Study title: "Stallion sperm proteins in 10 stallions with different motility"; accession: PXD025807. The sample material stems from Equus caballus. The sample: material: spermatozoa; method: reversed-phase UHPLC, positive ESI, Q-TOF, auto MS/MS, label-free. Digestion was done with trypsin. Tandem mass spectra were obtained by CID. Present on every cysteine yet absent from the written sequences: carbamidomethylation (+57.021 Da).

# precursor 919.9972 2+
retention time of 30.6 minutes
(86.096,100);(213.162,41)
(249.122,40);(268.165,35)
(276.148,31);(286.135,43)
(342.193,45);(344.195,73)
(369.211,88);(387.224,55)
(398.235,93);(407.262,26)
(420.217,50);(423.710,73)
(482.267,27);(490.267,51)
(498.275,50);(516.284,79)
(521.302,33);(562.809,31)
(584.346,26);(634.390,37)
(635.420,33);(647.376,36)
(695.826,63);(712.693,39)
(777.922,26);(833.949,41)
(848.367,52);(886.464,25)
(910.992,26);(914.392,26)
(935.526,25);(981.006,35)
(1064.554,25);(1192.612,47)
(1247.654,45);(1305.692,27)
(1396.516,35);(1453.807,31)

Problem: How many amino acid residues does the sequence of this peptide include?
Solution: Number of residues: 16.

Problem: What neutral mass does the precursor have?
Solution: (m/z − 1.00728) × 2 = 1837.980 Da.

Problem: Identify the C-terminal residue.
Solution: Residue: lysine (K).

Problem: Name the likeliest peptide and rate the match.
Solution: ATITFIQEDSVLNFLK
Confidence in the match: 99%

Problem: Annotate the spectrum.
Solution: imm(L/I) (86.096), b3-H2O (268.165), b4-H2O (369.211), b4 (387.224), y3 (407.262), b5-H2O (516.284), y4 (521.302), y5 (634.390), b6 (647.376), y14²⁺ (833.949), b8-H2O (886.464), p-H2O²⁺ (910.992), y8 (935.526), y9 (1064.554), y10 (1192.612), y11 (1305.692)

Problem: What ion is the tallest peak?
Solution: The ion at m/z 86.096 is imm(L/I), corresponding to the immonium ion of leucine or isoleucine.

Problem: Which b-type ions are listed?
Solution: b4 and b6.

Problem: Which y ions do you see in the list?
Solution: y3, y4, y5, y8, y9, y10, y11 and y14.

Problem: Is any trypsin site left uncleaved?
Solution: There are none.